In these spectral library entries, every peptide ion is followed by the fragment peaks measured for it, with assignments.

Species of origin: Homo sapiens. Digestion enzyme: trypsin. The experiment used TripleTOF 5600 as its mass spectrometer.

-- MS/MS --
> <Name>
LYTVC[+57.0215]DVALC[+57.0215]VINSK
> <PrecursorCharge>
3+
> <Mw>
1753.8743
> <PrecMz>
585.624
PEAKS
[86.093,30] / [133.035,15] / [136.069,13]
[173.125,11] / [185.117,11] / [201.119,12]
[232.107,16] / [234.143,14] = y2 / [249.151,28]
[260.098,21] / [274.112,13] / [276.062,18]
[348.179,23] / [360.687,22] = y6²⁺ / [375.128,17]
[379.204,17] / [444.243,14] = y4-NH3 / [449.201,11]
[459.256,14] = b4-H2O / [461.260,45] / [461.277,16] = y4
[560.318,27] / [560.338,35] = y5 / [571.291,15]
[574.271,12] / [621.338,12] / [646.296,15]
[703.334,16] = y6-NH3 / [720.346,53] / [720.372,100] = y6
[734.305,20] = b6-H2O / [752.318,28] = b6 / [833.377,13] = b7-H2O
[833.424,17] / [833.461,70] = y7 / [851.409,11] = b7
[904.422,13] = b8-H2O / [904.477,35] / [904.503,22] = y8
[922.430,25] = b8
Estimated probability: 0.99

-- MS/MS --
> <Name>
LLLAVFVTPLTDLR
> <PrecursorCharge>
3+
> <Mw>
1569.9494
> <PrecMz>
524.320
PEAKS
[86.099,13] = imm L/I / [120.078,10] = imm F / [199.180,30] = a2
[219.148,13] / [227.174,16] = b2 / [284.190,16]
[288.200,72] = y2 / [318.178,12] / [340.258,9] = b3
[348.192,13] = internal-FVT / [357.703,36] / [357.717,11] = y6²⁺
[397.283,13] = internal-LLAV / [411.290,13] = b4 / [417.246,10]
[427.213,15] / [431.262,15] / [504.265,21]
[504.284,26] = y4 / [510.368,12] = b5 / [511.363,9]
[530.326,10] / [544.345,16] / [617.345,24]
[617.373,12] = y5 / [631.381,15] / [643.421,15]
[657.403,9] / [657.435,37] = b6 / [697.382,9] = y6-NH3
[714.393,61] / [714.418,100] = y6 / [714.436,24]
[756.485,14] / [771.424,15] / [815.434,15]
[815.468,29] = y7 / [815.497,13] / [914.519,13] = y8
[1061.625,11]
Estimated probability: 0.99